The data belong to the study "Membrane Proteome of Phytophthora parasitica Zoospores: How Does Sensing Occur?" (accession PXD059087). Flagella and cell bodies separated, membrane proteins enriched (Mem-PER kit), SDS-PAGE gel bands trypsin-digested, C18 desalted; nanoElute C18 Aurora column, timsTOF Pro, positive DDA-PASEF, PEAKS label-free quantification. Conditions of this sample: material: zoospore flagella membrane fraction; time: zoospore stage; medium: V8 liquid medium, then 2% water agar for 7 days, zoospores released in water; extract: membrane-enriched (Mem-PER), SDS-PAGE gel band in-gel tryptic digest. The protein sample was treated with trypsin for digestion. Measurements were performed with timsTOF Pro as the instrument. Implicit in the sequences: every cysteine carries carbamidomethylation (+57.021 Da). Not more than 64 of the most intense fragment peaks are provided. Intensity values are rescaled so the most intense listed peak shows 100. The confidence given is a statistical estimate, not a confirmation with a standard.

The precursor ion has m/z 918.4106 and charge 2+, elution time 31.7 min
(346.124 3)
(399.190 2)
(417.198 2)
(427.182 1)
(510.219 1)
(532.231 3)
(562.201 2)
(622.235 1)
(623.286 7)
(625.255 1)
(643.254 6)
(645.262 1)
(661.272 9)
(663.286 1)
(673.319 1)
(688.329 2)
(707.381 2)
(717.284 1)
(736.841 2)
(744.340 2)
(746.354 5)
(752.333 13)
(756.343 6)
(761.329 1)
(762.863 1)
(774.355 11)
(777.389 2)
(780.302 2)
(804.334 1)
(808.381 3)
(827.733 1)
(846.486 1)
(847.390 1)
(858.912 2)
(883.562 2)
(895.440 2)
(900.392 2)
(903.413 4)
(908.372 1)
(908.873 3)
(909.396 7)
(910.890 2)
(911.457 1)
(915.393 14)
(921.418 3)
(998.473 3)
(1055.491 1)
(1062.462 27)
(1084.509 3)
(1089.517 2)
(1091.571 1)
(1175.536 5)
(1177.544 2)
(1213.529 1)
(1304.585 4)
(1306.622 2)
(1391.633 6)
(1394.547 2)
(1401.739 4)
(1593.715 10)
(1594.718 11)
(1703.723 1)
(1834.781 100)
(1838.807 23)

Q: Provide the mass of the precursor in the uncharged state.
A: The calculation (m/z − 1.00728) × 2 returns 1834.807 Da.

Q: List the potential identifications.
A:
  ETDVSEIFYESDM(ox)VR, near certain

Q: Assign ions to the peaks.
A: {"346.124": "b(3)", "427.182": "b(4)-H2O", "532.231": "b(5)", "623.286": "y(5)", "643.254": "b(6)-H2O", "661.272": "b(6)", "688.329": "y(6)-CH4SO", "736.841": "y(12)-H2O++", "752.333": "y(6)", "756.343": "b(7)-H2O", "774.355": "b(7)", "903.413": "b(8)-H2O", "909.396": "parent-H2O++", "915.393": "y(7)", "921.418": "b(8)", "1062.462": "y(8)", "1084.509": "b(9)", "1175.536": "y(9)", "1213.529": "b(10)", "1304.585": "y(10)", "1391.633": "y(11)"}

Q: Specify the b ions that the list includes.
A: b3, b5, b6, b7, b8, b9 and b10.